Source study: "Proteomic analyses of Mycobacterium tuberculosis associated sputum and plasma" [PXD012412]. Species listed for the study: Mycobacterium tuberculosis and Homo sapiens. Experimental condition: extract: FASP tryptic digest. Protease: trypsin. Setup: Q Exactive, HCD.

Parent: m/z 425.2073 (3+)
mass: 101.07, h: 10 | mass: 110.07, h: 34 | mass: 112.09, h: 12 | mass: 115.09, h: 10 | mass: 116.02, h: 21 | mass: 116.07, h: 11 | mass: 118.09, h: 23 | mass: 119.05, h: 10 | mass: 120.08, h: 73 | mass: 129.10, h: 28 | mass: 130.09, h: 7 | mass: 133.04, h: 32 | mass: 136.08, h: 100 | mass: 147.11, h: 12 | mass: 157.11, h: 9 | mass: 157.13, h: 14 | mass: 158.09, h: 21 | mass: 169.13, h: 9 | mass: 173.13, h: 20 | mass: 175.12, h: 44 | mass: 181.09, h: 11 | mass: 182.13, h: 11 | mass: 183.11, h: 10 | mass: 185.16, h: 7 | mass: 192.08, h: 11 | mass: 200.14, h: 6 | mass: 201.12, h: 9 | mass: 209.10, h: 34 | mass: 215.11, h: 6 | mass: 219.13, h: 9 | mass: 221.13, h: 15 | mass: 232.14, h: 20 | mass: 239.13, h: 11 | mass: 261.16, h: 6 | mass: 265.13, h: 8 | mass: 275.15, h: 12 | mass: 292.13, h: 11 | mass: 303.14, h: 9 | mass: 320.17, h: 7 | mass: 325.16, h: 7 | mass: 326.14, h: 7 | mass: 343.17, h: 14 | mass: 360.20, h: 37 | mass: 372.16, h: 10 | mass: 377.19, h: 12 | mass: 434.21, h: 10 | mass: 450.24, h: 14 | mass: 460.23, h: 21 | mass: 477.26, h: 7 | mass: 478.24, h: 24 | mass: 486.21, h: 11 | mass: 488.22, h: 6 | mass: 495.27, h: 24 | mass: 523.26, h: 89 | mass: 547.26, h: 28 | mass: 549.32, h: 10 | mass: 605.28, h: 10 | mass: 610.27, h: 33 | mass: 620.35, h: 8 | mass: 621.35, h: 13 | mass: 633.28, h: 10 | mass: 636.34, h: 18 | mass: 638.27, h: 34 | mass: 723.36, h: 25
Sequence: RYGTC(+57.02)IYQGR (0.99)
Elemental formula: C54H84N18O16S
Explained intensity: 47%
Cleavages seen: 8 of 9
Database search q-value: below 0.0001
Annotated peaks:
immonium Q	101.07
immonium R-NH3	112.09
immonium C(cam)	133.04
immonium Y	136.08
y1-H2O	157.11
y1-NH3	158.09
y1	175.12
y2-NH3	215.11
y2	232.14
b2-NH3	303.14
b2	320.17
y3-NH3	343.17
y3	360.20
b3	377.19
a4	450.24
b4-H2O	460.23
b4	478.24
y4	523.26
a5	610.27
y5	636.34
b5	638.27